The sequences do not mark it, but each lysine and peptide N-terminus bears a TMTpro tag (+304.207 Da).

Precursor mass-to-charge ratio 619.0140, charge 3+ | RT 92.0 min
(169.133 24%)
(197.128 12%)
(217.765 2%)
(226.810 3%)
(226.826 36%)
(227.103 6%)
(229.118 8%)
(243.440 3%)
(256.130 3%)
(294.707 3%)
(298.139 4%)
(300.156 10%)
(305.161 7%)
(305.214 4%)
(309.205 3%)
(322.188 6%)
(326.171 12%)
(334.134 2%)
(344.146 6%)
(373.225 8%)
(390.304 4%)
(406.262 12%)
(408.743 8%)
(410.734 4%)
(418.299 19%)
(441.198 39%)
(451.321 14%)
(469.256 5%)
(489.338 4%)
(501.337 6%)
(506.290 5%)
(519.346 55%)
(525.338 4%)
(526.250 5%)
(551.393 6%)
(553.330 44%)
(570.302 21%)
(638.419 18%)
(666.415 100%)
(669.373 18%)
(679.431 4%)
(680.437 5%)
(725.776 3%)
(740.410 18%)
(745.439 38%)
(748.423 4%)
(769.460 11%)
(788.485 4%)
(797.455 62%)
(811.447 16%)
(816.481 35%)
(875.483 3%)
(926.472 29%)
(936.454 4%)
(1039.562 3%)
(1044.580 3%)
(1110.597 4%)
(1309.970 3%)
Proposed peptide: ITPEALDAAVTFFR - firm
Modified residues: only the fixed ones
Mass error: -0.5 ppm
Share of listed intensity explained: 39%
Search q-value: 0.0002
Precursor neutral mass: 1854.020 Da
Order not fixed by the main ion series: P3-E4, F13-R14
Peak identities: 322.188: y2, 469.256: y3, 570.302: y4, 669.373: y5, 740.410: y6, 811.447: y7, 926.472: y8, 1039.562: y9, 1110.597: y10, 418.299: b1, 519.346: b2, 745.439: b4, 816.481: b5, 305.161: y2-NH3, 501.337: b2-H2O, 390.304: a1, 788.485: a5, 298.139: internal PEA, 300.156: internal ALD, 526.250: internal PEALD, 305.214: tag ion

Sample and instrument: The enzyme used for digestion was trypsin. Spectra were acquired on Orbitrap Fusion Lumos.